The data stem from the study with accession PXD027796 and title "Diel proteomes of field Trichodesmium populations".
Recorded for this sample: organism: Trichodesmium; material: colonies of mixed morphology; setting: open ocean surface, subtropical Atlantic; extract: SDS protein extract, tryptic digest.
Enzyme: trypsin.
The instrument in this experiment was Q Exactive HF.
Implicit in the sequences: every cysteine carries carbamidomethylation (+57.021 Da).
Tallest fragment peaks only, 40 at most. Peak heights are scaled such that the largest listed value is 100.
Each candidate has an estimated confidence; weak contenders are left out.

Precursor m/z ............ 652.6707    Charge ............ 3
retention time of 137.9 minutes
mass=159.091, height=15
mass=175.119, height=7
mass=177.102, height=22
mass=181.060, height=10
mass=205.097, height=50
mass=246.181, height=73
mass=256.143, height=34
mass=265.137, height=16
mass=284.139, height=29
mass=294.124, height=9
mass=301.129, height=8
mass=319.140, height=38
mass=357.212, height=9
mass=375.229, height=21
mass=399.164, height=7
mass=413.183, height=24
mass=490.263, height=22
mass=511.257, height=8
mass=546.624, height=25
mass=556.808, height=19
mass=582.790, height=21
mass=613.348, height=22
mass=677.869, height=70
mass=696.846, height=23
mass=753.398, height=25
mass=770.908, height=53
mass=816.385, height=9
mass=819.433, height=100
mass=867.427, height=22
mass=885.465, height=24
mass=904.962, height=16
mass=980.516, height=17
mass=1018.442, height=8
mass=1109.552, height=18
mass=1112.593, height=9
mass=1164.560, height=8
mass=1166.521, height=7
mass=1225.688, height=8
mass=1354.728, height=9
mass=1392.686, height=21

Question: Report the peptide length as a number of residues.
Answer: Its length is 17 residues.

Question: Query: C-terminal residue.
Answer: K (lysine).

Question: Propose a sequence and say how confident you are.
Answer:
- FGNPWEIARPGEQVEVK [99%]

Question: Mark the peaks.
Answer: 159.091 = immonium W, 177.102 = a2, 205.097 = b2, 246.181 = y2, 256.143 = internal PW-CO, 284.139 = internal PW, 301.129 = b3-H2O, 319.140 = b3, 357.212 = y3-H2O, 399.164 = b4-NH3, 413.183 = internal PWE, 546.624 = y14+++, 556.808 = y10++, 613.348 = y11++, 677.869 = y12++, 753.398 = internal PWEIAR, 770.908 = y13++, 819.433 = y14++, 885.465 = y8, 904.962 = y16++, 1112.593 = y10, 1225.688 = y11, 1354.728 = y12